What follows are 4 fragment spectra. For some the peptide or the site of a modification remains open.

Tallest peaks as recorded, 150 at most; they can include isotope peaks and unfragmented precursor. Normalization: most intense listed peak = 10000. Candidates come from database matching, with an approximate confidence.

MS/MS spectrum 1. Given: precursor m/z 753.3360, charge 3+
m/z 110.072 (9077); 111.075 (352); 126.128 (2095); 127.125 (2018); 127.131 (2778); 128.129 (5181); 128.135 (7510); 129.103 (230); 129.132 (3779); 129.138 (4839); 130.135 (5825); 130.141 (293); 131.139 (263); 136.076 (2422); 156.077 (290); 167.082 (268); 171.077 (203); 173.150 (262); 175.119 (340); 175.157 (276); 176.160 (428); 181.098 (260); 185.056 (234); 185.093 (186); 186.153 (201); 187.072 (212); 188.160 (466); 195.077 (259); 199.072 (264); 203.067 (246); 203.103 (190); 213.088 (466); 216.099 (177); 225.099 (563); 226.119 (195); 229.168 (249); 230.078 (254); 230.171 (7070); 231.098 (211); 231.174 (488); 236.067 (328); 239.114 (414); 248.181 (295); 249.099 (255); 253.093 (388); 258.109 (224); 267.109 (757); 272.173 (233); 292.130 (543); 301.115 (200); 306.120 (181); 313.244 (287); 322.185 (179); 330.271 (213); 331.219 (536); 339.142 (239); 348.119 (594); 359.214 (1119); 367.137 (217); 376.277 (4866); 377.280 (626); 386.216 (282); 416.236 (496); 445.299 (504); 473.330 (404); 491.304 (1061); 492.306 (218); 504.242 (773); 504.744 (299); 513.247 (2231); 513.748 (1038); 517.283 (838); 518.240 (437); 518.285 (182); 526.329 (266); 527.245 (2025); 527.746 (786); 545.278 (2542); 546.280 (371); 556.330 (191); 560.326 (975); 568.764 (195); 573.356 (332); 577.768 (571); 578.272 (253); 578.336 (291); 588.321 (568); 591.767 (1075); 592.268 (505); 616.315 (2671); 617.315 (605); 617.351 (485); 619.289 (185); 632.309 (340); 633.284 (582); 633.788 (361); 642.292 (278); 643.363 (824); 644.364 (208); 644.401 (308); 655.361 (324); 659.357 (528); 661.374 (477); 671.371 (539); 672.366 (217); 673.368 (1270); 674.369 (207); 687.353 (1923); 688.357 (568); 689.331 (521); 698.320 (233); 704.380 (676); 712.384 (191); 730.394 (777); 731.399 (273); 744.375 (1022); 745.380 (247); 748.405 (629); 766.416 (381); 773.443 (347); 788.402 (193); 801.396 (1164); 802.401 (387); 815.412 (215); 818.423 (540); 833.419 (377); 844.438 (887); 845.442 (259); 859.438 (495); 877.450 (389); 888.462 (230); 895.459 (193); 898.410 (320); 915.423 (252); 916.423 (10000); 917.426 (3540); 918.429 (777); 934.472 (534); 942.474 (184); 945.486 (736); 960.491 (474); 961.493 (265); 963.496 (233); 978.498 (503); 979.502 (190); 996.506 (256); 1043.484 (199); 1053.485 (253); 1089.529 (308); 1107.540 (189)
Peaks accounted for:
376.277 y1 +K[TMT6plex]
491.304 y2 +D
578.336 y3 +S
359.214 b1 +[TMT6plex]-E
416.236 b2 +G
545.278 b3 +E
616.315 b4 +A
687.353 b5 +A
744.375 b6 +G
801.396 b7 +G
916.423 b8 +D
1053.485 b9 +H
527.245 b9 2+
591.767 b10 2+ +E
642.292 b11 2+ +T
560.326 y3-H2O
661.374 y4-H3PO4
748.405 y5-H3PO4
877.450 y6-H3PO4
978.498 y7-H3PO4
1107.540 y8-H3PO4
898.410 b8-H2O
518.240 b9-H2O 2+
633.284 b11-H2O 2+
331.219 a1
517.283 a3
588.321 a4
659.357 a5
185.056 internal-SD-H2O
187.072 internal-GE
203.067 internal-SD
203.103 internal-ET-CO
213.088 internal-ET-H2O
225.099 internal-DH-CO
230.078 internal-GGD
231.098 internal-ET
239.114 internal-HE-CO
249.099 internal-HE-H2O
253.093 internal-DH
258.109 internal-GEA
267.109 internal-HE
301.115 internal-AGGD
367.137 internal-GGDH
110.072 imm H
230.171 tag ion
126.128 reporter ion
127.125 reporter ion
127.131 reporter ion
128.129 reporter ion
128.135 reporter ion
129.132 reporter ion
129.138 reporter ion
130.135 reporter ion
130.141 reporter ion
131.139 reporter ion
111.075 imm H 13C
231.174 tag ion 13C
377.280 y1 13C
492.306 y2 13C
518.285 a3 13C
527.746 b9 2+ 13C
546.280 b3 13C
592.268 b10 2+ 13C
617.315 b4 13C
633.788 b11-H2O 2+ 13C
688.357 b5 13C
745.380 b6 13C
802.401 b7 13C
917.426 b8 13C
918.429 b8 13C2
979.502 y7-H3PO4 13C
Putative peptide: [TMT6plex]-EGEAAGGDHETEST[Phospho]SDK[TMT6plex]
How sure: less likely
Lower-ranked matches: [TMT6plex]-EGEAAGGDHET[Phospho]ESTSDK[TMT6plex], less likely; [TMT6plex]-EGEAAGGDHETESTS[Phospho]DK[TMT6plex], less likely; [TMT6plex]-EGEAAGGDHETES[Phospho]TSDK[TMT6plex], less likely
The peaks do not settle the modification site.

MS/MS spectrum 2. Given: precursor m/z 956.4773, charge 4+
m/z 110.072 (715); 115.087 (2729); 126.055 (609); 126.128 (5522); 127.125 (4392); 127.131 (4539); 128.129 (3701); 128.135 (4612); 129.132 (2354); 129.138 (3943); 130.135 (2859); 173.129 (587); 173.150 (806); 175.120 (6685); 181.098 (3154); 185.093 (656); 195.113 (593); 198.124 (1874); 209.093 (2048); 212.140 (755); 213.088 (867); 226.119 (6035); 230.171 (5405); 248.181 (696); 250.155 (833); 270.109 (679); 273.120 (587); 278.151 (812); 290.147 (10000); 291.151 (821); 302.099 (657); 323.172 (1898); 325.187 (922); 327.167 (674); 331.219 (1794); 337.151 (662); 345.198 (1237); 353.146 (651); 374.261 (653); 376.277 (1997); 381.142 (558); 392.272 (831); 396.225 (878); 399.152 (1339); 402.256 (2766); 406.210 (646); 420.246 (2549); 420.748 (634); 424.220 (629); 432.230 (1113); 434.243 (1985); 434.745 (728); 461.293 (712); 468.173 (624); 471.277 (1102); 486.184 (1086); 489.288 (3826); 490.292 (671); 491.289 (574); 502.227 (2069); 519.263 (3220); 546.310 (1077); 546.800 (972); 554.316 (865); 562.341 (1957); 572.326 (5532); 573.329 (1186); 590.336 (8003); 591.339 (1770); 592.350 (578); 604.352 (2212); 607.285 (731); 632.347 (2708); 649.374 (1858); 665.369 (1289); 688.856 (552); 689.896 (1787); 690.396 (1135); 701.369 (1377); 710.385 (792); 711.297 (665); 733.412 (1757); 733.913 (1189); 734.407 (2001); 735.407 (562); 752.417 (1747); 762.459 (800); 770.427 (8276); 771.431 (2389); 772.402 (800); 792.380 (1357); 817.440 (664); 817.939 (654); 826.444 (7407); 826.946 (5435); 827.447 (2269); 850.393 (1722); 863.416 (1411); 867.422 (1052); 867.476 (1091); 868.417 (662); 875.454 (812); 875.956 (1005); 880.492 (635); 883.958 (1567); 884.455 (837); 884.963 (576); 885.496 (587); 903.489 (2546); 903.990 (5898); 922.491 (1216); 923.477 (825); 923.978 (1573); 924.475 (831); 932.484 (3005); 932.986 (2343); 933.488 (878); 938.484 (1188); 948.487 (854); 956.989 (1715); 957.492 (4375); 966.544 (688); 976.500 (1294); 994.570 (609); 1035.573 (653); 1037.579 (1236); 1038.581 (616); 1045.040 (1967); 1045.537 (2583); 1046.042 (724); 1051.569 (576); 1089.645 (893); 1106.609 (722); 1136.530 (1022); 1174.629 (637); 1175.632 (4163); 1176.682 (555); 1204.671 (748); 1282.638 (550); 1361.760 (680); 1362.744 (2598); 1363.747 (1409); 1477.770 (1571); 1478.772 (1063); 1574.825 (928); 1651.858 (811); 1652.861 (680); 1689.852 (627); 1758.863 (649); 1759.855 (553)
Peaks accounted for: no assignments
Putative peptide: no reliable match

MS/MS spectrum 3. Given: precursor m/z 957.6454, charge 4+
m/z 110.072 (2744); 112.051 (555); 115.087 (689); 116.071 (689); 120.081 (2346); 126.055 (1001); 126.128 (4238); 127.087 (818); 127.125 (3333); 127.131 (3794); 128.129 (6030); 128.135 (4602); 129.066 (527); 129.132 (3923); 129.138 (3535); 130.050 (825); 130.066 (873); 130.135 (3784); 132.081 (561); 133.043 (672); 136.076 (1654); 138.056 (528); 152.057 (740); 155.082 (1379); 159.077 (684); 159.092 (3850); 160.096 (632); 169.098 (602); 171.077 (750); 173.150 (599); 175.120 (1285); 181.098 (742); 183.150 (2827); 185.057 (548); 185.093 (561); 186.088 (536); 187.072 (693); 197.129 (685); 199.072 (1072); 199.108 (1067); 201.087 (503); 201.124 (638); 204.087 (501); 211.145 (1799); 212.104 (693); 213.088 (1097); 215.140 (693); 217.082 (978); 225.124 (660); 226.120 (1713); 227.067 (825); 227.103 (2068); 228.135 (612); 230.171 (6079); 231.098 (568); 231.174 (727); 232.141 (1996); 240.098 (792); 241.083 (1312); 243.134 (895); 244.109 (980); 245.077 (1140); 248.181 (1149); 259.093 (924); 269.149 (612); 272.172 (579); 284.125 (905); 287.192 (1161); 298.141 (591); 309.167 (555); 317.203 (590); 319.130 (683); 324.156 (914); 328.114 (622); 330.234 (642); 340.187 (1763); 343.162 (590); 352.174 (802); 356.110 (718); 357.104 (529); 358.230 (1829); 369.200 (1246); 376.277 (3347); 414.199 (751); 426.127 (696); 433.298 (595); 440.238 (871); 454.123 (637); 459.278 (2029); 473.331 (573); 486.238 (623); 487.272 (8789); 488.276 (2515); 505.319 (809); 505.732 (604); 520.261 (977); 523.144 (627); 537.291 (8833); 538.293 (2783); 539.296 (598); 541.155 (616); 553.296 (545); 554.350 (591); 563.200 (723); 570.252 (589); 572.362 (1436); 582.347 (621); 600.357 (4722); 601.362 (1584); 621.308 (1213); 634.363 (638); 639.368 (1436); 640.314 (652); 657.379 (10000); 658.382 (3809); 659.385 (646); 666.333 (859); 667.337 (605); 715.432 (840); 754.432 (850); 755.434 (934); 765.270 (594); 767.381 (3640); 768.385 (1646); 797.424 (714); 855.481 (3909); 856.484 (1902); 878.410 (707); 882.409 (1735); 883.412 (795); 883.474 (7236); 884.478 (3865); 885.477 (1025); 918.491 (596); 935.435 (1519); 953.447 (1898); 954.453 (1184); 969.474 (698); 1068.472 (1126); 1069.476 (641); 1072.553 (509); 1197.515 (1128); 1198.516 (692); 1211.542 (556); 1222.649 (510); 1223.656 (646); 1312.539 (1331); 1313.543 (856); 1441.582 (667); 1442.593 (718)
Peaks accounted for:
175.120 y1 +R
232.141 y2 +G
369.200 y3 +H
440.238 y4 +A
537.291 y5 +P
269.149 y5 2+
666.333 y6 +E
767.381 y7 +T
882.409 y8 +D
953.447 y9 +A
1068.472 y10 +D
1197.515 y11 +E
1312.539 y12 +D
1441.582 y13 +E
287.192 b1 +[TMT6plex]-G
358.230 b2 +A
487.272 b3 +E
600.357 b4 +L
657.379 b5 +G
754.432 b6 +P
883.474 b7 +E
1222.649 b10 +PLE
352.174 y3-NH3
520.261 y5-NH3
935.435 y9-H2O
582.347 b4-H2O
639.368 b5-H2O
330.234 a2
459.278 a3
572.362 a4
855.481 a7
127.087 internal-GP-CO
129.066 internal-AG
155.082 internal-GP
159.077 internal-DA-CO
169.098 internal-PA
183.150 internal-PL-CO
187.072 internal-DA
199.072 internal-DT-H2O
199.108 internal-PE-CO
201.087 internal-AE
211.145 internal-PL
213.088 internal-TE-H2O
215.140 internal-EL-CO
217.082 internal-DT
225.124 internal-EL-H2O
227.067 internal-ED-H2O
227.103 internal-PE
231.098 internal-TE
243.134 internal-EL
244.109 internal-GW
245.077 internal-ED
284.125 internal-GPE
298.141 internal-EPA
324.156 internal-PEP
340.187 internal-EPL
110.072 imm H
159.092 imm W
230.171 tag ion
126.128 reporter ion
127.125 reporter ion
127.131 reporter ion
128.129 reporter ion
128.135 reporter ion
129.132 reporter ion
129.138 reporter ion
130.135 reporter ion
160.096 imm W 13C
231.174 tag ion 13C
488.276 b3 13C
538.293 y5 13C
539.296 y5 13C2
601.362 b4 13C
658.382 b5 13C
659.385 b5 13C2
667.337 y6 13C
755.434 b6 13C
768.385 y7 13C
856.484 a7 13C
883.412 y8 13C
884.478 b7 13C
885.477 b7 13C2
954.453 y9 13C
1069.476 y10 13C
1198.516 y11 13C
1223.656 b10 13C
1313.543 y12 13C
1442.593 y13 13C
Putative peptide: [TMT6plex]-GAELGPEPLELS[Phospho]DS[Phospho]GDDAGWEDEDADTEPAHGR with an M+1 precursor
How sure: almost certain
Calculated monoisotopic mass: 3825.5407 Da
Residues whose order the peaks leave open: P8-E10, L11-W20

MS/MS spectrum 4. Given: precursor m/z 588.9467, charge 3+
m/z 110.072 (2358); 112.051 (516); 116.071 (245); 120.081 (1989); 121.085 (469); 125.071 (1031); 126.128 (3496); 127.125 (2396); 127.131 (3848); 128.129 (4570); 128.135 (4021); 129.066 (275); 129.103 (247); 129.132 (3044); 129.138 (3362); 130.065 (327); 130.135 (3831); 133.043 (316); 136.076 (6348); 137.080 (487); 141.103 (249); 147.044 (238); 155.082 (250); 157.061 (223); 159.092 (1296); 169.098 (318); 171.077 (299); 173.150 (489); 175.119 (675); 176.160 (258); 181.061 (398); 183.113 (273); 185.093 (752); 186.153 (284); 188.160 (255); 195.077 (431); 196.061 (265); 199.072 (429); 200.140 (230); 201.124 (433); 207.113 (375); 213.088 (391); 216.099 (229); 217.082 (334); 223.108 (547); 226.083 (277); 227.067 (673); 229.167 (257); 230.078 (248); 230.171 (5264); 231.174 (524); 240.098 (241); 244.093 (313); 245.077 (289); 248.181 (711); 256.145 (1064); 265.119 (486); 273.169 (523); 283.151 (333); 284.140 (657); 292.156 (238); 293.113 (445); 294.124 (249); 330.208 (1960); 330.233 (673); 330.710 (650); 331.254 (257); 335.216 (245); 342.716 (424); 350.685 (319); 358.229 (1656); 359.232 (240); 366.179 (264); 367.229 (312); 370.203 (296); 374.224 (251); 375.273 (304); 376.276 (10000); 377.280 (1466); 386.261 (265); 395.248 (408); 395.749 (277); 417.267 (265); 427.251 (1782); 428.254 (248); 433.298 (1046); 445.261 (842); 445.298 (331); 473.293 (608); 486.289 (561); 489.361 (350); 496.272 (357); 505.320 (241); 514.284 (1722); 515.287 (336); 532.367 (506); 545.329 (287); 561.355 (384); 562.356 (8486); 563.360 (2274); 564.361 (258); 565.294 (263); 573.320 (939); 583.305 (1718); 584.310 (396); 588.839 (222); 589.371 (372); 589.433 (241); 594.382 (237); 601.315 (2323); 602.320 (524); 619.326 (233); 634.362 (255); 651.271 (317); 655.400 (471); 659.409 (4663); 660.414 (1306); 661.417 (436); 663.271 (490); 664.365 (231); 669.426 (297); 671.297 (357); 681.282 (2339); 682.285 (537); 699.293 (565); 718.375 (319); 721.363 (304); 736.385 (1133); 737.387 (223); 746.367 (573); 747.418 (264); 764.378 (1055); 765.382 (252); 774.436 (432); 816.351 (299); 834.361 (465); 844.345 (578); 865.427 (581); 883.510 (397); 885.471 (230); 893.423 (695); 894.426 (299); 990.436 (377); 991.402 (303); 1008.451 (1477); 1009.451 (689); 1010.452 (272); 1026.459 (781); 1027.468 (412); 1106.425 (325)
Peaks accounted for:
376.276 y1 +K[TMT6plex]
562.356 y2 +W
659.409 y3 +P
330.208 y3 2+
774.436 y4 +D
358.229 b1 +[TMT6plex]-Q
445.261 b2 +S
699.293 b4 +S[Phospho]S
991.402 b6 +YE
1106.425 b7 +D
545.329 y2-NH3
273.169 y2-NH3 2+
885.471 y5-H2O
427.251 b2-H2O
514.284 b3-H3PO4
601.315 b4-H3PO4
681.282 b4-H2O
764.378 b5-H3PO4
844.345 b5-H2O
893.423 b6-H3PO4
1008.451 b7-H3PO4
330.233 a1
417.267 a2
671.297 a4
185.093 internal-DP-CO
213.088 internal-DP
217.082 internal-ED-CO
227.067 internal-ED-H2O
245.077 internal-ED
256.145 internal-PW-CO
265.119 internal-YE-CO
284.140 internal-PW
293.113 internal-YE
136.076 imm Y
159.092 imm W
230.171 tag ion
126.128 reporter ion
127.125 reporter ion
127.131 reporter ion
128.129 reporter ion
128.135 reporter ion
129.132 reporter ion
129.138 reporter ion
130.135 reporter ion
137.080 imm Y 13C
231.174 tag ion 13C
330.710 y3 2+ 13C
359.232 b1 13C
377.280 y1 13C
428.254 b2-H2O 13C
515.287 b3-H3PO4 13C
563.360 y2 13C
564.361 y2 13C2
602.320 b4-H3PO4 13C
660.414 y3 13C
661.417 y3 13C2
682.285 b4-H2O 13C
765.382 b5-H3PO4 13C
894.426 b6-H3PO4 13C
1009.451 b7-H3PO4 13C
1010.452 b7-H3PO4 13C2
Putative peptide: [TMT6plex]-QSS[Phospho]SYEDPWK[TMT6plex]
How sure: about even
Lower-ranked matches: [TMT6plex]-QS[Phospho]SSYEDPWK[TMT6plex], less likely; [TMT6plex]-QSSS[Phospho]YEDPWK[TMT6plex], less likely
The peaks do not settle the modification site.

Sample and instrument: The sample was taken from Mus musculus. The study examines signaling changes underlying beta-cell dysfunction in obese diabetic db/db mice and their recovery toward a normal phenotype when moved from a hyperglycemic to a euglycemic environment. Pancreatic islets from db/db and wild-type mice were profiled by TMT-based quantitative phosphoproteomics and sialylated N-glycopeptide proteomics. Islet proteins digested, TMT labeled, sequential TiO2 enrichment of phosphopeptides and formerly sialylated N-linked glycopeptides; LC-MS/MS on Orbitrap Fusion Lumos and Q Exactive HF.